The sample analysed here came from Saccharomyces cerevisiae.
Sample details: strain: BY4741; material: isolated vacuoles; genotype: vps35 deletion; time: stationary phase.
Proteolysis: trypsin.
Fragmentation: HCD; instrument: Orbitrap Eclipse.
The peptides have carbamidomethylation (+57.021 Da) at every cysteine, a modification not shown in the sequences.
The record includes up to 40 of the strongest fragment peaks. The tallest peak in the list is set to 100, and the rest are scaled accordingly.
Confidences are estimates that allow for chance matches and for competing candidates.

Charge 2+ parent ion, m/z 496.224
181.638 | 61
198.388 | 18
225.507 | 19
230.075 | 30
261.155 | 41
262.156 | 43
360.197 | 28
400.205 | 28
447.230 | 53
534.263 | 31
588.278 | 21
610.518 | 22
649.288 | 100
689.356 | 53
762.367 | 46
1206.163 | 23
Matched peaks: 360.20: y3 | 447.23: y4 | 534.26: y5 | 649.29: y6 | 762.37: y7 | 230.08: b2
Leading candidate: NDLDSSNAR (confidence 99%)
Explained intensity: 47%
From protein: Regulator of ribosome biosynthesis (RRS1, Q08746)
Position in protein: 37-45
Protein's organism: Saccharomyces cerevisiae